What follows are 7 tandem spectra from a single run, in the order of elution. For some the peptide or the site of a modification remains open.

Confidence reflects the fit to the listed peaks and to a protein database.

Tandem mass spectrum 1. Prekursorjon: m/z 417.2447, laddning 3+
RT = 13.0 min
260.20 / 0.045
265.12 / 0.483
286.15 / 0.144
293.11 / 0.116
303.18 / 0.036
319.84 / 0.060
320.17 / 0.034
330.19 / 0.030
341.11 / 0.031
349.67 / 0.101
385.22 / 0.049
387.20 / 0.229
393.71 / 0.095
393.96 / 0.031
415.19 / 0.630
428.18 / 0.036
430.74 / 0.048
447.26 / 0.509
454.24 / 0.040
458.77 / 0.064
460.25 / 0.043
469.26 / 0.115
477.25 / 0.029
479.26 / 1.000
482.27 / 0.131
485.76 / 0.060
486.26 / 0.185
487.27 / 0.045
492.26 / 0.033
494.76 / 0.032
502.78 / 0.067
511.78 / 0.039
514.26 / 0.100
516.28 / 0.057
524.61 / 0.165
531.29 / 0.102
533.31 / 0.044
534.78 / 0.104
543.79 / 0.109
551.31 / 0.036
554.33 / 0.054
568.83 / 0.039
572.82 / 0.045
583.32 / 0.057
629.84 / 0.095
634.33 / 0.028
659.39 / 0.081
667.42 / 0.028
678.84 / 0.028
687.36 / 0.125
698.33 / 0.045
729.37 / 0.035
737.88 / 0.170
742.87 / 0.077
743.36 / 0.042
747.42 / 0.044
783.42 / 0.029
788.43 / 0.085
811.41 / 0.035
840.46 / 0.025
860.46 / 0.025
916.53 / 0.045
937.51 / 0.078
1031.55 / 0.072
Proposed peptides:
* LAKPGSITPHTK, probable, 90%
Share of listed intensity explained: 10%
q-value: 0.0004
Fragment annotation: 482.27 y_4, 469.26 y_9++, 937.51 y_9, 583.32 y_5, 554.33 b_6, 385.22 y_3, 533.31 y_10++, 460.25 y_9-H2O++, 568.83 y_11++, 667.42 b_7, 840.46 y_8

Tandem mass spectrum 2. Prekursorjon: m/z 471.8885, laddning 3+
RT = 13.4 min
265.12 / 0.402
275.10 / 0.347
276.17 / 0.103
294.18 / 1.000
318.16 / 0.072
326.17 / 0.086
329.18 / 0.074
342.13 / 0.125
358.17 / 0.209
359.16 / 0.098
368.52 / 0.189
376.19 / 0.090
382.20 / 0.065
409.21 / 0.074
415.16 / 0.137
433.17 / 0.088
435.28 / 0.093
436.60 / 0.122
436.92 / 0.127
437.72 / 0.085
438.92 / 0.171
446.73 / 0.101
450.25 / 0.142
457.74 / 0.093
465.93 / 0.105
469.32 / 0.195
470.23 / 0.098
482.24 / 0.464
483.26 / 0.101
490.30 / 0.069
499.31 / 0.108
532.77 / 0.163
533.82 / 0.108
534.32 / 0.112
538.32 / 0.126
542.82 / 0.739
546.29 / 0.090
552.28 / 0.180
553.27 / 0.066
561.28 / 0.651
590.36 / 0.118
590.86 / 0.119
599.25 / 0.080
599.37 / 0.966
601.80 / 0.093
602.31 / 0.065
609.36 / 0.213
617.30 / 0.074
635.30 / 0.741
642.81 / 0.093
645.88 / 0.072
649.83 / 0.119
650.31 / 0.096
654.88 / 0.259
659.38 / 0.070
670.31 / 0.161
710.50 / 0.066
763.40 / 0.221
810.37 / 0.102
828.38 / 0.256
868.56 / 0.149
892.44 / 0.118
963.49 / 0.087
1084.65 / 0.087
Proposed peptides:
* EYGTAEKPEDFK, confident, 99%
Share of listed intensity explained: 46%
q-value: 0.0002
Taxon: Myxococcus xanthus
Fragment annotation: 294.18 y_2, 635.30 y_5, 561.28 y_10++, 482.24 y_8++, 265.12 a_2, 275.10 b_2-H2O, 763.40 y_6, 552.28 y_10-H2O++, 532.77 y_9++, 342.13 PED internal, 892.44 y_7, 276.17 y_2-H2O, 446.73 y_7++, 470.23 KPED internal, 359.16 GTAE internal, 642.81 y_11++, 433.17 b_4-H2O, 963.49 y_8, 437.72 y_7-H2O++, 409.21 y_3, 617.30 y_5-H2O, 329.18 AEK internal, 318.16 y_5++, 382.20 y_6++

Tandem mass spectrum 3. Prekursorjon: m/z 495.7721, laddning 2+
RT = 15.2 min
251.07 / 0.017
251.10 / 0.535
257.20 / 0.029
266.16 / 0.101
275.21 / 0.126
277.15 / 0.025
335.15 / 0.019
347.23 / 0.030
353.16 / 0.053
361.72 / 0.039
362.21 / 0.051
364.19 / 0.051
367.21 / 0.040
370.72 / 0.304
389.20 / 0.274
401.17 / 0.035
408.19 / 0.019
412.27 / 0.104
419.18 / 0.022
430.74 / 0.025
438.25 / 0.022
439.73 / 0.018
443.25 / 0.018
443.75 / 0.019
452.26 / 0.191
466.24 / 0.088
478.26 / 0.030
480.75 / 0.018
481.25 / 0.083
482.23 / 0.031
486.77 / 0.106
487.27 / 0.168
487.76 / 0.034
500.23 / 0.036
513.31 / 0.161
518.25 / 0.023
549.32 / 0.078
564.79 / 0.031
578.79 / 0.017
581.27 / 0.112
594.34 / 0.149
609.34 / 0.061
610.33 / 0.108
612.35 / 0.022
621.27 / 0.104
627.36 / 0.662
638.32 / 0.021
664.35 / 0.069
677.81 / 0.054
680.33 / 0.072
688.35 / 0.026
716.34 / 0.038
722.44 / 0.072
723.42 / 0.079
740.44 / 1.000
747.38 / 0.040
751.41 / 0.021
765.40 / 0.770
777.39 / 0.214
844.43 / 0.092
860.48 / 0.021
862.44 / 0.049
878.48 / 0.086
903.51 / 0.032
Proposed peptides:
* SYINTHKK, confident, 99%
Share of listed intensity explained: 61%
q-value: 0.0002
Taxon: Myxococcus xanthus
Fragment annotation: 740.44 y_6, 627.36 y_5, 251.10 b_2, 370.72 y_6++, 452.26 y_7++, 513.31 y_4, 275.21 y_2, 610.33 y_5-NH3, 486.77 parent-H2O++, 412.27 y_3, 266.16 HK internal, 844.43 b_7, 466.24 INTH internal, 481.25 NTHK internal, 723.42 y_6-NH3, 722.44 y_6-H2O, 609.34 y_5-H2O, 353.16 NTH internal, 362.21 y_6-NH3++, 364.19 b_3, 367.21 THK internal, 361.72 y_6-H2O++, 716.34 b_6, 903.51 y_7, 257.20 y_2-H2O, 277.15 YI internal, 335.15 NTH-H2O internal, 443.75 y_7-NH3++, 443.25 y_7-H2O++

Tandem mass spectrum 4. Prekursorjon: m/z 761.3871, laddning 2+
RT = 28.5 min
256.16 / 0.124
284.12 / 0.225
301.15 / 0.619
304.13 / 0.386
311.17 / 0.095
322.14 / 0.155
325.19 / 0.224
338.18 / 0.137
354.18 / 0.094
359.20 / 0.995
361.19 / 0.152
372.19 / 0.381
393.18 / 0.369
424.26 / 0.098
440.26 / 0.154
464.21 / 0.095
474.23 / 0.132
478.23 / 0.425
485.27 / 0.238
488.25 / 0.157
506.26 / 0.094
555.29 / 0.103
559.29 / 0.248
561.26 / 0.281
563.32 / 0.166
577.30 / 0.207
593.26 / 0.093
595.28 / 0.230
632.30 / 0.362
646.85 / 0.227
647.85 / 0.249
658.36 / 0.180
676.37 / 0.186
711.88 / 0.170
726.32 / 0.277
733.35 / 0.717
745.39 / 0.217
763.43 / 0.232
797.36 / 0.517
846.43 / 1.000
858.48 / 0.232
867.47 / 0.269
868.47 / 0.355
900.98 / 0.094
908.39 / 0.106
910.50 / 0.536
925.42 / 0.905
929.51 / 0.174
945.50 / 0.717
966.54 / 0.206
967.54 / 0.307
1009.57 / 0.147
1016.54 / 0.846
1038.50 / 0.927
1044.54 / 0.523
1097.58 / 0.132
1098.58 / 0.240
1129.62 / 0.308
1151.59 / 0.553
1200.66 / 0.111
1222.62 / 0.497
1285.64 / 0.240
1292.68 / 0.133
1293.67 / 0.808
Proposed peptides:
* KVLSDMAIADPSGFA, probable, 85%
Share of listed intensity explained: 9%
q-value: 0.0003
Taxon: Myxococcus xanthus
Fragment annotation: 1044.54 b_10, 478.23 y_5, 1285.64 b_13, 858.48 b_8, 745.39 b_7, 929.51 b_9, 593.26 y_6

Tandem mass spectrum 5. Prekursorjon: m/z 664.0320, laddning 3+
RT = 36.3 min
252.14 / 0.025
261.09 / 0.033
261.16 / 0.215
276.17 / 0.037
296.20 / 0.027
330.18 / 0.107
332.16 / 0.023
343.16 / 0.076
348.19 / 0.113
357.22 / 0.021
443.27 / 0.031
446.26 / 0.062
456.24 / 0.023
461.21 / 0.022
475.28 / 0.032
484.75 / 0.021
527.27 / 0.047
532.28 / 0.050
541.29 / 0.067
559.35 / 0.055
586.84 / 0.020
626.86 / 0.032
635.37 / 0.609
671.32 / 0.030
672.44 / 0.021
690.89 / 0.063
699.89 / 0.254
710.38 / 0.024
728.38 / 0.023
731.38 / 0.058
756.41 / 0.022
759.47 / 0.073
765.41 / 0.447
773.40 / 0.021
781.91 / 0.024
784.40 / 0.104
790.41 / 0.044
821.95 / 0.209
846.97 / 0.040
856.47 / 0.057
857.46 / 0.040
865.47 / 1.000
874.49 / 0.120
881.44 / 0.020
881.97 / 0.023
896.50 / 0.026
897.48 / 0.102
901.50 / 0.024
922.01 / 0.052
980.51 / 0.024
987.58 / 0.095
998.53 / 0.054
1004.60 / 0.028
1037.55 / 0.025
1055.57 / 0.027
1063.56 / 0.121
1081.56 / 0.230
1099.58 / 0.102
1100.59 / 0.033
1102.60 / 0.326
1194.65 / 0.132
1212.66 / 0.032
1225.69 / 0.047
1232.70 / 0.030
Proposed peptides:
* FLSLMEPGALTLIESGRR, probable, 90%
Share of listed intensity explained: 55%
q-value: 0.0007
Taxon: Myxococcus xanthus
Fragment annotation: 865.47 y_16++, 635.37 y_12++, 765.41 y_14++, 699.89 y_13++, 261.16 b_2, 821.95 y_15++, 348.19 b_3, 330.18 b_3-H2O, 690.89 y_13-H2O++, 922.01 y_17++, 261.09 ME internal, 475.28 y_4, 626.86 y_12-NH3++, 443.27 b_4-H2O, 332.16 SLM internal, 756.41 y_14-H2O++, 461.21 SLME internal, 586.84 y_11++

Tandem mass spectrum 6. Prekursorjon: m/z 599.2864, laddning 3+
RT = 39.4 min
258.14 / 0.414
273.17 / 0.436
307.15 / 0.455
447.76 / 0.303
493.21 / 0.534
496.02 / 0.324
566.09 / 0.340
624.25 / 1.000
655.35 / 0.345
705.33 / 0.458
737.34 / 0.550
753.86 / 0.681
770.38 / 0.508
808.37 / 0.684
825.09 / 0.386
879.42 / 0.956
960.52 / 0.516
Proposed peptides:
* AALDN[Deamidated]GNIFAALMDAC[Carbamidomethyl]K, likely, 70%
* AALDNGN[Deamidated]IFAALMDAC[Carbamidomethyl]K, unlikely, 15%
Taxon: Myxococcus xanthus
Fragment annotation, taking the likeliest candidate: 624.25 y_5, 879.42 y_8, 808.37 y_7, 737.34 y_6, 493.21 y_4, 770.38 b_8, 307.15 y_2

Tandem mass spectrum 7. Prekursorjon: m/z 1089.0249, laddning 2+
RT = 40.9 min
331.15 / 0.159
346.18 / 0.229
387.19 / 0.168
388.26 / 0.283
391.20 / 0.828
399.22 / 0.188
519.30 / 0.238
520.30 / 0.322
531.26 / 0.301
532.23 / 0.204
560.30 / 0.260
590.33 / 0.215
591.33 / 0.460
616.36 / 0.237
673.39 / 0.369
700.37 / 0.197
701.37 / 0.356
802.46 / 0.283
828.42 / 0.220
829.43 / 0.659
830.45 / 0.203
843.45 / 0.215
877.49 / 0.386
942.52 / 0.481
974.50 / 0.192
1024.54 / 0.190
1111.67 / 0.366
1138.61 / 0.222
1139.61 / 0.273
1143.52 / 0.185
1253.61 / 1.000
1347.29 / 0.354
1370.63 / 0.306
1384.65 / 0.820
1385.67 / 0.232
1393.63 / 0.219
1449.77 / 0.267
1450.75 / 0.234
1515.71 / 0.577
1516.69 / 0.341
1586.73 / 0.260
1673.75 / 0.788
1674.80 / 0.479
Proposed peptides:
* LNYLSAMMNN[Deamidated]FGFLNAVEK, possible, 50%
* LNYLSAMMN[Deamidated]NFGFLNAVEK, possible, 45%
Same sequence; the site is what is uncertain.
Taxon: Myxococcus xanthus
Fragment annotation, taking the likeliest candidate: 1253.61 y_11, 391.20 b_3, 1384.65 y_12, 1673.75 y_15, 1515.71 y_13, 877.49 y_8, 673.39 y_6, 1586.73 y_14, 560.30 y_5, 1024.54 y_9

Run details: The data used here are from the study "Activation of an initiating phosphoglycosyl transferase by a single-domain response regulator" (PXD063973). Source organism: Myxococcus xanthus DK 1622. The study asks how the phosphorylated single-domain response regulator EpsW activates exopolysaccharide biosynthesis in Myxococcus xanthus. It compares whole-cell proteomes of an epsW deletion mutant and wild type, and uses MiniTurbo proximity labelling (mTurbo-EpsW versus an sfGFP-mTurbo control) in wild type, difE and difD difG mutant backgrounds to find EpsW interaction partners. The sample: strain: DK1622 background; material: cells. The sample was digested using trypsin. The spectra come from Orbitrap Exploris 480, and fragmentation was by HCD.